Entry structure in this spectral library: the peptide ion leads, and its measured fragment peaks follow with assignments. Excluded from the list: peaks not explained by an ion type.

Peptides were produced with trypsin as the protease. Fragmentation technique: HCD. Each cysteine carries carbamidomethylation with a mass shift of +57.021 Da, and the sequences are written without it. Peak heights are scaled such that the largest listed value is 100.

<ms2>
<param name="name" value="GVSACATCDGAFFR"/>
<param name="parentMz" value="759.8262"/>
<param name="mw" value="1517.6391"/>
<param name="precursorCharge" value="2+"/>
<mzs>157.097 159.076 175.118 204.079 226.118 232.075 244.129 297.156 305.160 315.167 319.107 322.187 333.122 390.145 452.224 469.257 593.744 597.314 602.743 712.337 872.370 973.417 1026.451 1044.453 1204.486 1275.518 1362.561</mzs>
<intensities>27.1 5.6 21.8 5.9 37.8 18.9 14.8 29.2 3.5 5.5 6.7 8.0 5.5 3.8 4.6 20.9 4.8 78.4 12.6 28.0 52.9 100.0 8.1 89.7 67.2 19.2 21.6</intensities>
<ion>"b2" "int. SA" "y1" "int. AC-CO" "b3-H2O" "int. AC" "b3" "b4-H2O" "y2-NH3" "b4" "int. SAC" "y2" "int. CAT" "int. SACA" "y3-NH3" "y3" "y10-H2O^2" "y5" "y10^2" "y6" "y7" "y8" "y9-H2O" "y9" "y10" "y11" "y12"</ion>
</ms2>
Chance of being right: 0.99

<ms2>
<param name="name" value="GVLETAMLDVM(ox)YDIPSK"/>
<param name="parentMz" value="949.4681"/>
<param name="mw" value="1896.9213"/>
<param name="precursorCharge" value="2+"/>
<mzs>147.113 157.097 185.092 215.139 234.145 243.134 270.181 313.187 326.172 331.198 344.181 362.136 371.230 399.224 426.132 444.283 475.224 500.272 525.205 543.316 553.298 559.311 571.315 684.338 702.350 722.373 805.412 869.406 904.482 968.479 1019.499 1083.500 1132.591 1196.589 1263.627 1327.623 1334.670 1398.666 1435.722 1499.725 1628.750</mzs>
<intensities>10.4 11.3 4.0 5.7 16.3 20.5 17.8 5.8 7.4 100.0 7.1 7.0 4.2 5.9 8.2 20.8 4.8 4.9 8.0 4.0 13.4 7.6 8.9 8.5 6.2 7.7 7.0 11.1 6.6 12.1 12.4 21.5 13.0 19.3 15.3 19.3 9.8 12.7 7.7 11.1 4.4</intensities>
<ion>"y1" "b2" "int. PS" "int. LE-CO" "y2" "int. LE" "b3" "y3-H2O" "int. DIP" "y3" "int. LET" "int. DVM(ox)" "a4" "b4" "int. M(ox)YD" "y4" "int. LDVM(ox)" "b5" "int. DVM(ox)Y" "a6" "b6-H2O" "y5" "b6" "b7-H2O" "b7" "y6" "y7-CH4SO" "y7" "y8-CH4SO" "y8" "y9-CH4SO" "y9" "y10-CH4SO" "y10" "y11-CH4SO" "y11" "y12-CH4SO" "y12" "y13-CH4SO" "y13" "y14"</ion>
</ms2>
Chance of being right: 0.99

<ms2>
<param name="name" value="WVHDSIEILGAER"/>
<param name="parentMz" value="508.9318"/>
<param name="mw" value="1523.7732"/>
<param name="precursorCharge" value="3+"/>
<mzs>175.119 375.198 423.219 432.220 545.303 607.265 625.272 658.390 720.343 738.359 867.395 980.480</mzs>
<intensities>18.3 7.6 7.7 100.0 44.9 6.7 7.8 11.7 10.6 7.6 38.0 7.1</intensities>
<ion>"y1" "y3" "b3" "y4" "y5" "b5-H2O" "b5" "y6" "b6-H2O" "b6" "b7" "b8"</ion>
</ms2>
Chance of being right: 0.99

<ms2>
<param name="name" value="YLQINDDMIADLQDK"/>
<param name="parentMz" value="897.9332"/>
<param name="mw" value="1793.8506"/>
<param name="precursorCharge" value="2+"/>
<mzs>147.112 157.133 185.128 214.154 230.077 242.149 244.092 249.159 262.139 277.155 300.155 345.103 357.177 372.188 373.170 390.198 405.213 458.188 476.143 503.282 518.299 618.310 672.326 689.346 750.854 751.352 802.432 933.469 1048.496 1163.524 1260.541 1277.568 1390.650 1501.692 1518.715</mzs>
<intensities>11.3 15.8 12.6 28.2 4.6 34.9 11.0 100.0 23.4 53.2 8.1 16.8 10.2 10.6 15.0 20.5 86.2 3.7 14.4 53.7 4.5 46.1 3.9 91.1 14.6 22.3 38.7 30.7 29.0 30.0 15.4 87.2 48.9 22.6 8.0</intensities>
<ion>"y1" "int. IA-CO" "int. IA" "int. LQ-CO" "int. ND" "int. LQ" "int. QD" "a2" "y2" "b2" "int. IAD" "int. NDD" "int. DLQ" "y3-H2O" "y3-NH3" "y3" "b3" "int. INDD" "int. NDDM" "y4" "b4" "y5" "y6-NH3" "y6" "y13-H2O^2" "y13-NH3^2" "y7" "y8" "y9" "y10" "y11-NH3" "y11" "y12" "y13-NH3" "y13"</ion>
</ms2>
Chance of being right: 0.99

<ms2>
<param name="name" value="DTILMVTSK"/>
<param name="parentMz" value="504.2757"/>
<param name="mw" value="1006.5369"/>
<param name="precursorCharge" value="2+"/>
<mzs>147.112 187.144 189.087 197.128 199.071 199.180 201.123 203.121 215.139 216.134 217.082 217.136 227.174 231.116 234.144 245.131 312.155 317.184 330.165 332.163 335.192 344.200 358.217 416.248 434.260 445.247 565.300 660.380 678.384 791.465 843.421</mzs>
<intensities>13.8 8.7 53.9 7.1 23.5 17.5 4.5 3.6 2.5 3.2 37.0 8.8 13.3 8.0 32.1 23.0 39.6 3.0 15.9 3.5 68.4 7.9 9.0 3.1 36.7 3.3 70.8 2.5 100.0 27.0 17.4</intensities>
<ion>"y1" "int. TI-CO" "a2" "int. TI-H2O" "b2-H2O" "int. IL-CO" "int. VT" "int. MV-CO" "int. TI" "y2-H2O" "b2" "int. LM-CO" "int. IL" "int. MV" "y2" "int. LM" "b3-H2O" "y3-H2O" "b3" "int. MVT" "y3" "int. LMV" "int. ILM" "y4-H2O" "y4" "int. LMVT" "y5" "y6-H2O" "y6" "y7" "b8-H2O"</ion>
</ms2>
Chance of being right: 0.99

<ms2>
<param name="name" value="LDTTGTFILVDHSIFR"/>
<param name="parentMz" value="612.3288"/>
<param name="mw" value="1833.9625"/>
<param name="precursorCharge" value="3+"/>
<mzs>159.076 175.119 185.092 201.123 203.102 229.118 249.123 288.135 306.146 312.153 493.777 522.305 550.325 623.853 659.361 702.891 774.388 795.417 873.460 986.540 1099.626 1246.694</mzs>
<intensities>5.0 21.9 5.0 36.4 4.8 44.6 13.0 16.1 13.3 5.2 13.5 22.2 5.5 5.9 76.9 7.0 48.5 5.2 69.3 100.0 34.3 15.7</intensities>
<ion>"int. TG" "y1" "int. TT-H2O" "a2" "int. TT" "b2" "int. TF" "int. GTF-H2O" "int. GTF" "b3-H2O" "y8^2" "y4" "y9^2" "y10^2" "y5" "y12^2" "y6" "y14-NH3^2" "y7" "y8" "y9" "y10"</ion>
</ms2>
Chance of being right: 0.99